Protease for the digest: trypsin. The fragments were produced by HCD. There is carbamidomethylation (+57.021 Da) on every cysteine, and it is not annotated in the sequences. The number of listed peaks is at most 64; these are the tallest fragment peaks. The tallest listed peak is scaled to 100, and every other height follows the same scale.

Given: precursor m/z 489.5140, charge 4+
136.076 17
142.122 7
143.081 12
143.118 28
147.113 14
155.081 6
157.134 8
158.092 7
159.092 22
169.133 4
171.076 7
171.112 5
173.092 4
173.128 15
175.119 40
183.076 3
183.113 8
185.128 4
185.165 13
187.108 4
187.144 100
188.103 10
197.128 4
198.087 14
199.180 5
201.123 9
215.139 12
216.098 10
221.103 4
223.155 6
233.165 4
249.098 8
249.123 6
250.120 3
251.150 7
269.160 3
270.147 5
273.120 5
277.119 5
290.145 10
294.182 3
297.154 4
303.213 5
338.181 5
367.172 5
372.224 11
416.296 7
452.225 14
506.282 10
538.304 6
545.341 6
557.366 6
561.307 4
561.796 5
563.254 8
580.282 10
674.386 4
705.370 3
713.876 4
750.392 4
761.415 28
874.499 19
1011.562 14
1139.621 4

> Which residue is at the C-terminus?
Arginine, R.

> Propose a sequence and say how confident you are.
TLNTVWTQHLSEEIKR, high

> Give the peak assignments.
y1-NH3 at 158.09, immonium W at 159.09, internal TV-CO at 173.13, y1 at 175.12, internal TV-H2O at 183.11, a2 at 187.14, internal NT-CO at 188.10, b2-H2O at 197.13, internal NT-H2O at 198.09, internal TV at 201.12, b2 at 215.14, internal NT at 216.10, internal HL-CO at 223.16, internal HL at 251.15, y2 at 303.21, internal HLS at 338.18, internal TQH at 367.17, y3 at 416.30, y8 2+ at 506.28, y4 at 545.34, y9-H2O 2+ at 561.31, y9-NH3 2+ at 561.80, y5 at 674.39, y11 2+ at 713.88, y6 at 761.42, y7 at 874.50, y8 at 1011.56, y9 at 1139.62

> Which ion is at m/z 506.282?
The peak at m/z 506.282 comes from y8 2+, that is, the last 8 residues (HLSEEIKR), charge 2+.

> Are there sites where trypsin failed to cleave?
The missed-cleavage count is 1, with no cut after K15.

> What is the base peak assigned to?
The peak at m/z 187.144 belongs to a2, i.e. the first 2 residues (TL), charge 1+, minus CO.

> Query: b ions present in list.
b2.